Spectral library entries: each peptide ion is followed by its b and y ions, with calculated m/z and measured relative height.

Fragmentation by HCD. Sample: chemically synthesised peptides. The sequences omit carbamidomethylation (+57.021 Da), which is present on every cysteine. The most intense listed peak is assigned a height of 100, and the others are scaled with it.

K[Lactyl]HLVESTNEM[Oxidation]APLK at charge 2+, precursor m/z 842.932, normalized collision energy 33
147.113;10 [y1],260.197;3 [y2],338.182;100 [b2],357.250;35 [y3],428.287;6 [y4],451.266;43 [b3],550.335;12 [b4],575.322;5 [y5],679.377;3 [b5],742.874;9 [y13++],
1006.487;10 [y9],1110.543;5 [b9],1135.530;13 [y10],1234.598;18 [y11],1328.615;5 [b11],1347.682;22 [y12]

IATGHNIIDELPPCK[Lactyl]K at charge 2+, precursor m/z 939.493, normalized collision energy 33
147.113;97 [y1],185.128;37 [b2],347.229;57 [y2],707.383;100 [b7],1064.537;74 [b10]

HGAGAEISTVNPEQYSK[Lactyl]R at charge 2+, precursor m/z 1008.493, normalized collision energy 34
175.119;40 [y1],195.088;79 [b2],266.125;25 [b3],323.146;21 [b4],394.183;36 [b5],462.267;14 [y3],523.226;58 [b6],636.310;31 [b7],753.389;21 [y5],824.390;17 [b9],
979.484;72 [y7],1093.527;55 [y8],1192.596;28 [y9],1293.643;30 [y10],1380.675;100 [y11],1493.759;37 [y12],1622.802;18 [y13],1750.861;29 [y15],1821.898;17 [y16]

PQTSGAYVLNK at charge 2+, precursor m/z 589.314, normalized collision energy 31
147.113;27 [y1],226.119;100 [b2],261.156;40 [y2],327.166;23 [b3],354.208;1 [y6++],374.240;28 [y3],414.198;3 [b4],426.235;3 [y8++],471.220;2 [b5],473.308;14 [y4],
476.759;1 [y9++],540.788;2 [y10++],542.257;7 [b6],636.372;11 [y5],705.320;13 [b7],764.430;14 [y7],804.389;7 [b8],851.462;24 [y8],917.473;5 [b9],952.510;66 [y9],
1031.516;2 [b10],1080.568;11 [y10]

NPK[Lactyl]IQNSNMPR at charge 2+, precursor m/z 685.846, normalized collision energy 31
175.119;40 [y1],212.103;8 [b2],272.172;56 [y2],403.212;19 [y3],412.219;66 [b3],480.240;4 [y8++],517.255;30 [y4],525.303;13 [b4],580.298;2 [y9++],604.287;22 [y5],
628.824;53 [y10++],718.330;32 [y6],846.389;100 [y7],959.473;77 [y8],968.480;3 [b8],1099.520;3 [b9],1159.589;15 [y9]

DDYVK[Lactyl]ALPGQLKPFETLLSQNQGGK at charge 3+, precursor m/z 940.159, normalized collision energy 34
147.113;43 [y1],231.061;28 [b2],261.156;26 [y3],389.214;15 [y4],394.124;72 [b3],493.193;24 [b4],503.257;23 [y5],693.309;16 [b5],718.348;66 [y7],764.346;36 [b6],
831.432;22 [y8],944.516;17 [y9],971.523;71 [y18++],1028.065;28 [y19++],1045.564;21 [y10],1094.580;17 [b19++],1418.727;100 [y13]

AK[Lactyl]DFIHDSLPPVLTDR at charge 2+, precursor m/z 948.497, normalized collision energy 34
175.119;100 [y1],272.160;26 [b2],387.187;55 [b3],391.194;20 [y3],504.278;10 [y4],534.256;13 [b4],625.330;11 [y11++],700.399;13 [y6],784.399;9 [b6],797.452;72 [y7],
899.426;13 [b7],997.568;28 [y9],1099.542;14 [b9],1112.595;19 [y10],1249.654;30 [y11]

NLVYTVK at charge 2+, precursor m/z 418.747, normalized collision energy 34
147.113;20 [y1],228.134;15 [b2],246.181;2 [y2],327.203;7 [b3],347.229;100 [y3]